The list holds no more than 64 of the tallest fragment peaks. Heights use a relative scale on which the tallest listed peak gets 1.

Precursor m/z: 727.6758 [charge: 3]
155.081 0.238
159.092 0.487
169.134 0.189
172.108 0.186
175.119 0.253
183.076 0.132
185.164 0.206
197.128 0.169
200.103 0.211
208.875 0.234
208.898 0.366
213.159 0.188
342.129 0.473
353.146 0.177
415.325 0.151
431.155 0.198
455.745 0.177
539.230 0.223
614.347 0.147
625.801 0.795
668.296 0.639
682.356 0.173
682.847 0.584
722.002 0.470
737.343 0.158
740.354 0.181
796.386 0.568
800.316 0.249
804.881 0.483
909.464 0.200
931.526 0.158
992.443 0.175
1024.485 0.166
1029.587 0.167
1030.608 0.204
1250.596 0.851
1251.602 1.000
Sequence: QATSWEDLPEDIKNTYDR, good, 90%
Modifications: none; Formula: C94H141N25O35; Error: +1.5 ppm; Share of listed intensity explained: 59%; Bond coverage: 7 of 17; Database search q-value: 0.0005; Observed mass: 2180.006 Da; Order not shown by the fragments: Q1-A2, T3-D7, P9-D11, N14-D17
Peak identities:
m/z 175.119: y1
m/z 668.296: y5
m/z 796.386: y6
m/z 909.464: y7
m/z 1250.596: y10
m/z 625.801: y10++
m/z 682.356: y11++
m/z 200.103: b2
m/z 183.076: b2-NH3
m/z 800.316: b7-H2O
m/z 172.108: a2
m/z 722.002: prec-NH3+++
m/z 342.129: PED internal
m/z 431.155: WED internal
m/z 159.092: Imm-W
m/z 1251.602: y10 M+1

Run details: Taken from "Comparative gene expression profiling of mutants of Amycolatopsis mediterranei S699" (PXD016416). The sample was sourced from Amycolatopsis mediterranei S699. Sample details: material: cells. Proteins were cut into peptides with trypsin. Recorded on Q Exactive.